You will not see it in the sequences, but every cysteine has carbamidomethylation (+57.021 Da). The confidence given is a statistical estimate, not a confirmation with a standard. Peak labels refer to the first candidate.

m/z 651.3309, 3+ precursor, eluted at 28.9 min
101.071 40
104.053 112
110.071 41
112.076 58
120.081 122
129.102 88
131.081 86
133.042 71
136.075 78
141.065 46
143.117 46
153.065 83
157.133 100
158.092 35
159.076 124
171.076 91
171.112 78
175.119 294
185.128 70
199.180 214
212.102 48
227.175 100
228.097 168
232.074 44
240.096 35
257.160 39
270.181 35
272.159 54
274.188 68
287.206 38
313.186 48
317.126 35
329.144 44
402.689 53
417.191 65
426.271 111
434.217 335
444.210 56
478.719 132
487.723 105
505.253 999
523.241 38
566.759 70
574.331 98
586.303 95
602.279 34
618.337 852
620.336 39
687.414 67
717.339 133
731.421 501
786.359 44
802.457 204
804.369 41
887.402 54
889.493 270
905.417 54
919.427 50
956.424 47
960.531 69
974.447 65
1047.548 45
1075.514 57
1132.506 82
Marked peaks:
y1 175.119
y2 274.188
y3 434.217
y4 505.253
y5 618.337
y6 731.421
y7 802.457
y8 889.493
y9 960.531
y10 1047.548
b2 171.112
b3 270.181
b4 426.271
b5 586.303
b6 717.339
b7 804.369
b7 2+ 402.689
b8 905.417
y1-NH3 158.092
y2-NH3 257.160
y3-NH3 417.191
b7-H2O 786.359
b8-H2O 887.402
b8-H2O 2+ 444.210
b9-H2O 974.447
b9-H2O 2+ 487.723
b10-H2O 2+ 523.241
b11-H2O 1132.506
b11-H2O 2+ 566.759
b12-H2O 2+ 602.279
a2 143.117
int(SA-CO) 131.081
int(SA-H2O) 141.065
int(AL-CO) 157.133
int(SA) 159.076
int(AL) 185.128
int(LL-CO) 199.180
int(LL) 227.175
int(AC) 232.074
int(SAL) 272.159
int(GVK[+27.9949]) 313.186
int(K[+27.9949]C) 317.126
Imm-M 104.053
Imm-C(cam) 133.042
Rank 1: LGVK[+27.9949]CMSTSASALLACVR - 65% / [+27.9949]-LGVKCMSTSASALLACVR - 20%
Species: Homo sapiens | Measured neutral mass: 1950.971 Da

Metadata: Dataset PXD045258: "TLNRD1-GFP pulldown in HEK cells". Sample source (organism): Homo sapiens. The sample: strain: HEK293T; material: cell lysate; genotype: transient expression of GFP-TLNRD1; treatment: GFP-TLNRD1 bait; medium: DMEM with 10% fetal bovine serum; extract: GFP-Trap pulldown. Digestion enzyme: trypsin. Instrument: Orbitrap Fusion Lumos (fragmentation by HCD).